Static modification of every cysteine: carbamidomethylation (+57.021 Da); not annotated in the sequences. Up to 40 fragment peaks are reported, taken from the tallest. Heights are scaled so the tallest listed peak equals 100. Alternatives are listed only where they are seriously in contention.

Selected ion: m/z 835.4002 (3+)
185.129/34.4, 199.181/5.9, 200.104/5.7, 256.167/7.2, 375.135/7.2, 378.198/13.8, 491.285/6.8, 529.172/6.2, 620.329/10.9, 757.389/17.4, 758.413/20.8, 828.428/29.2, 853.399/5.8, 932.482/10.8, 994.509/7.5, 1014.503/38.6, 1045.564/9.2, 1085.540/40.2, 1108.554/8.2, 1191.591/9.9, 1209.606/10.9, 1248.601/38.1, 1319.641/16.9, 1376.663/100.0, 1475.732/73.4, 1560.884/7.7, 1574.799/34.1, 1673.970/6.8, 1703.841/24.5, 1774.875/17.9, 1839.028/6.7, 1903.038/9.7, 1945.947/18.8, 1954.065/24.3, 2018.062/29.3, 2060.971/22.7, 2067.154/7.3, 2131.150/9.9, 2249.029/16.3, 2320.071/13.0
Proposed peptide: IAAGMDGNAEVVGAYAWAHELSSGK (prob. 99%)
Chemical formula: C109H166N30O36S
Explained intensity: 75%
Bond coverage: 18 of 24
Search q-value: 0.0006
Measured neutral mass: 2503.179 Da
Interpreted peaks: 378.198 = y4, 491.285 = y5, 620.329 = y6, 757.389 = y7, 828.428 = y8, 1014.503 = y9, 1085.540 = y10, 1248.601 = y11, 1319.641 = y12, 1376.663 = y13, 1475.732 = y14, 1574.799 = y15, 1703.841 = y16, 1774.875 = y17, 1945.947 = y19, 2060.971 = y20, 2249.029 = y22, 2320.071 = y23, 185.129 = b2, 256.167 = b3, 200.104 = AAG internal, 375.135 = AGMD internal

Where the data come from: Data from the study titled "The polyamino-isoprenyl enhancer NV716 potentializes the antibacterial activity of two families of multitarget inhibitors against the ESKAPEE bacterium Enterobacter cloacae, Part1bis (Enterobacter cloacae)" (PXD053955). Taxonomy: Enterobacter cloacae. Digestion protease: trypsin. Data acquired on Q Exactive Plus. Fragment peaks have been charge-reduced to 1+ wherever their charge could be determined.